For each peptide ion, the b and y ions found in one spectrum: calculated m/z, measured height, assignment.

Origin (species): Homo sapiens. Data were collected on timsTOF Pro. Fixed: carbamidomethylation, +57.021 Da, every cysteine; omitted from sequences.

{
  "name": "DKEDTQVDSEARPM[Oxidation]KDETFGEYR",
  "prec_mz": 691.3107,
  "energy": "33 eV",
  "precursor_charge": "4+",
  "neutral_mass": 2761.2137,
  "mz": [244.129, 338.182, 373.172, 466.204, 467.225, 488.199, 509.720, 524.246, 572.767, 589.246, 671.315, 687.810, 717.305, 772.362, 772.862, 809.854, 816.373, 872.902, 901.405, 916.418, 931.400, 931.415, 973.931, 1016.432, 1023.465],
  "abundance": [46, 56, 26, 68, 30, 41, 50, 100, 47, 90, 59, 88, 9, 27, 47, 58, 38, 53, 28, 22, 41, 48, 43, 39, 47],
  "ion": ["b2", "y2", "b3", "b8++", "y3", "b4", "b9++", "y4", "y9++", "b5", "y5", "b12++", "b6", "y6", "y12++", "b14++", "b7", "y14++", "y7", "y15++", "b8", "b16++", "y16++", "y8", "y17++"]
}

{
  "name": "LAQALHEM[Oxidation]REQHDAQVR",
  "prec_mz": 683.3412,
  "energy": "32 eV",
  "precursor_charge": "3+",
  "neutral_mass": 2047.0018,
  "mz": [274.187, 313.187, 363.188, 384.224, 402.246, 427.217, 473.283, 491.739, 497.308, 533.777, 569.789, 588.310, 598.298, 634.367, 643.307, 662.327, 707.828, 725.369, 730.857, 763.410, 776.358, 788.370, 823.889, 832.900, 853.427, 868.418, 887.918, 910.445, 932.448, 937.452, 967.966, 982.470, 1195.589, 1323.647],
  "abundance": [6, 50, 4, 47, 11, 15, 63, 2, 17, 8, 19, 47, 19, 22, 40, 10, 55, 50, 9, 3, 100, 28, 15, 54, 4, 33, 15, 7, 40, 10, 14, 6, 8, 9],
  "ion": ["y2", "b3", "y6++", "b4", "y3", "y7++", "y4", "y8++", "b5", "b9++", "y9++", "y5", "b10++", "b6", "y10++", "b11++", "y11++", "y6", "b12++", "b7", "y12++", "b13++", "b14++", "y13++", "y7", "y14++", "b15++", "b8", "y15++", "b16++", "y16++", "y8", "b10", "b11"]
}

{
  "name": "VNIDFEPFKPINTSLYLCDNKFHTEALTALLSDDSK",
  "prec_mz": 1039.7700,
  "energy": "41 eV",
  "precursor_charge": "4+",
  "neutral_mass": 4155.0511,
  "mz": [551.231, 589.298, 664.315, 718.341, 777.399, 801.912, 848.436, 949.484, 1002.997, 1062.568, 1139.555, 1221.086, 1262.647, 1277.628],
  "abundance": [20, 28, 51, 94, 100, 32, 56, 47, 13, 26, 46, 36, 24, 69],
  "ion": ["y5", "b5", "y6", "b6", "y7", "b14++", "y8", "y9", "y18++", "y10", "y20++", "y21++", "y12", "y22++"]
}

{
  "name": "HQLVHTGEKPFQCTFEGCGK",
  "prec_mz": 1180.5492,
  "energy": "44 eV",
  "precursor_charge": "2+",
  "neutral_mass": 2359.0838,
  "mz": [266.125, 379.209, 421.186, 478.277, 615.336, 697.297, 716.384, 958.376, 1030.543, 1330.555],
  "abundance": [89, 14, 100, 30, 58, 84, 60, 16, 27, 72],
  "ion": ["b2", "b3", "y4", "b4", "b5", "y6", "b6", "y8", "b9", "y11"]
}

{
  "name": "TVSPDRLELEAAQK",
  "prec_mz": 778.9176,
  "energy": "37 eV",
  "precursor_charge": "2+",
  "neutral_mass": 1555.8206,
  "mz": [201.123, 275.171, 288.155, 346.208, 385.208, 417.246, 500.235, 546.288, 656.336, 659.372, 769.420, 788.415, 898.463, 901.499, 1011.547, 1057.600, 1140.589, 1211.627, 1269.680, 1282.664, 1356.712, 1410.722],
  "abundance": [19, 55, 21, 46, 19, 100, 31, 56, 10, 17, 29, 46, 49, 18, 18, 25, 41, 36, 16, 26, 6, 24],
  "ion": ["b2", "y2", "b3", "y3", "b4", "y4", "b5", "y5", "b6", "y6", "b7", "y7", "b8", "y8", "b9", "y9", "b10", "b11", "y11", "b12", "y12", "b13"]
}

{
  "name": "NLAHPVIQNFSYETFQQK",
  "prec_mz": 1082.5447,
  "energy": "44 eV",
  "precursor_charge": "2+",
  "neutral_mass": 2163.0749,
  "mz": [228.134, 275.171, 299.171, 403.230, 436.230, 533.283, 550.298, 632.352, 651.346, 745.436, 780.389, 873.494, 987.537, 1030.484, 1134.605, 1177.552, 1221.637, 1419.654, 1513.743],
  "abundance": [23, 39, 38, 33, 100, 10, 61, 22, 38, 33, 23, 34, 12, 10, 22, 25, 12, 23, 5],
  "ion": ["b2", "y2", "b3", "y3", "b4", "b5", "y4", "b6", "y5", "b7", "y6", "b8", "b9", "y8", "b10", "y9", "b11", "y11", "b13"]
}

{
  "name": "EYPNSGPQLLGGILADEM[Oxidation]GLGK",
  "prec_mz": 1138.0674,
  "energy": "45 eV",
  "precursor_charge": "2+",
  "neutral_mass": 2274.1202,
  "mz": [293.113, 504.209, 650.318, 836.382, 873.374, 949.466, 986.458, 1176.593],
  "abundance": [75, 88, 34, 100, 43, 52, 51, 22],
  "ion": ["b2", "b4", "y6", "y8", "b8", "y9", "b9", "y12"]
}

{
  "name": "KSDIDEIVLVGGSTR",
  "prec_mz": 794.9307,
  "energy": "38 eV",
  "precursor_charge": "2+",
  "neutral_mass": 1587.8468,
  "mz": [216.134, 276.167, 331.161, 420.220, 444.245, 477.242, 559.272, 576.310, 688.315, 689.394, 788.462, 801.399, 900.467, 901.547, 1013.551, 1030.589, 1112.620, 1145.616, 1169.641, 1258.700, 1313.695, 1373.727, 1460.759],
  "abundance": [9, 15, 30, 20, 23, 100, 48, 48, 32, 45, 77, 41, 11, 34, 27, 28, 25, 23, 3, 12, 7, 9, 13],
  "ion": ["b2", "y2", "b3", "y4", "b4", "y5", "b5", "y6", "b6", "y7", "y8", "b7", "b8", "y9", "b9", "y10", "b10", "y11", "b11", "y12", "b13", "y13", "y14"]
}

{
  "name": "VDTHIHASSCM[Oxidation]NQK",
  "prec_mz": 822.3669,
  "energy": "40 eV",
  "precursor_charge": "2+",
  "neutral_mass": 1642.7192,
  "mz": [453.209, 566.293, 696.280, 703.352, 774.389, 870.344, 941.382, 1078.440, 1191.525, 1255.519],
  "abundance": [100, 52, 55, 60, 13, 35, 54, 58, 81, 77],
  "ion": ["b4", "b5", "y5", "b6", "b7", "y7", "y8", "y9", "y10", "b11"]
}

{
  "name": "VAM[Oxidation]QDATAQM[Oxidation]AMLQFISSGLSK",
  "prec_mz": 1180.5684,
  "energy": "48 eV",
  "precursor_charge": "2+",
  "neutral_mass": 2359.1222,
  "mz": [234.145, 318.148, 404.250, 491.282, 561.234, 578.314, 632.271, 691.398, 733.319, 804.356, 838.467, 932.414, 966.525, 1079.450, 1079.609, 1150.487, 1210.650, 1281.527, 1281.687, 1394.611, 1556.781],
  "abundance": [60, 78, 67, 73, 71, 90, 100, 35, 22, 55, 34, 45, 27, 82, 33, 83, 23, 44, 28, 51, 10],
  "ion": ["y2", "b3", "y4", "y5", "b5", "y6", "b6", "y7", "b7", "b8", "y8", "b9", "y9", "b10", "y10", "b11", "y11", "b12", "y12", "b13", "y14"]
}

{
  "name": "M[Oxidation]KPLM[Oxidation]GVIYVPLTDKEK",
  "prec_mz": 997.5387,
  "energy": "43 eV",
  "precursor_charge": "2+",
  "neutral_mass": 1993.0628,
  "mz": [404.250, 486.274, 620.325, 633.310, 830.462, 929.530, 1092.594, 1205.678],
  "abundance": [47, 20, 71, 47, 80, 100, 60, 40],
  "ion": ["y3", "b4", "y5", "b5", "y7", "y8", "y9", "y10"]
}

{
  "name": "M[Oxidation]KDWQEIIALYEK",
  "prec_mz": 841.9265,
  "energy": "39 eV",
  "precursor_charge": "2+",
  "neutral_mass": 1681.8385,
  "mz": [276.138, 276.155, 391.165, 439.219, 552.303, 577.244, 623.340, 705.302, 736.424, 834.345, 849.508, 947.429, 978.551, 1060.513, 1106.609, 1131.550, 1244.634, 1407.698, 1407.715],
  "abundance": [74, 67, 100, 84, 53, 27, 40, 39, 39, 61, 54, 19, 43, 9, 58, 32, 8, 39, 16],
  "ion": ["b2", "y2", "b3", "y3", "y4", "b4", "y5", "b5", "y6", "b6", "y7", "b7", "y8", "b8", "y9", "b9", "b10", "b11", "y11"]
}